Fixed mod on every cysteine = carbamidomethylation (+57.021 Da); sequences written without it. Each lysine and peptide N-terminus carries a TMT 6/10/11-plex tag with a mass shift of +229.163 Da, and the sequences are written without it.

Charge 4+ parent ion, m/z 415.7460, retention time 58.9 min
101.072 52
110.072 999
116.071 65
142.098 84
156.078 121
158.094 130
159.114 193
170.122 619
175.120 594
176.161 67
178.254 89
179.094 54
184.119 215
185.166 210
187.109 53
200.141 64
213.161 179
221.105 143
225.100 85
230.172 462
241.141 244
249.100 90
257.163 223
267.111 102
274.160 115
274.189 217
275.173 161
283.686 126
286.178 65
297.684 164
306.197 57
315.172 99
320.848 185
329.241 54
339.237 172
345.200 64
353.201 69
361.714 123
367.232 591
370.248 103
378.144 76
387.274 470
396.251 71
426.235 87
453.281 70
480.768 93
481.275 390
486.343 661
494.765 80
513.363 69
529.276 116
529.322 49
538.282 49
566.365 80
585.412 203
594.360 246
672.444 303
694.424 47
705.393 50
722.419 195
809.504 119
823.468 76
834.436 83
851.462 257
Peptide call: HNLQEHSVVLVR
Chance of being right: 0.99
Modified residues: only the fixed ones | Mass error: +7.8 ppm | Share of listed intensity explained: 79% | Backbone bonds with an ion: 11 of 11 | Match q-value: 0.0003 | Protein match: Small ribosomal subunit protein uS12 (rpsL, B8G1W1) | Termini: one end was not made by the enzyme | Order taken from the database: none
Assignments:
175.120,y1
274.189,y2
387.274,y3
486.343,y4
585.412,y5
672.444,y6
809.504,y7
367.232,b1
184.119,b1^2
481.275,b2
241.141,b2^2
594.360,b3
297.684,b3^2
722.419,b4
361.714,b4^2
851.462,b5
426.235,b5^2
494.765,b6^2
538.282,b7^2
158.094,y1-NH3
257.163,y2-NH3
370.248,y3-NH3
396.251,y7-H2O^2
705.393,b4-NH3
353.201,b4-NH3^2
834.436,b5-NH3
529.276,b7-H2O^2
339.237,a1
453.281,a2
566.365,a3
694.424,a4
823.468,a5
159.114,SV-CO internal
185.166,VL-CO internal
187.109,SV internal
213.161,VL internal
225.100,HS internal
249.100,EH-H2O internal
267.111,EH internal
286.178,SVV internal
101.072,immonium Q
110.072,immonium H
230.172,intact tag

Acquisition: Organism(s): Desulfitobacterium hafniense DCB-2. The sample: strain: DCB-2; material: cells; extract: OFF-Gel peptide fraction; fraction: 10. Digestion: trypsin. Data were collected with HCD fragmentation on Orbitrap Fusion Lumos.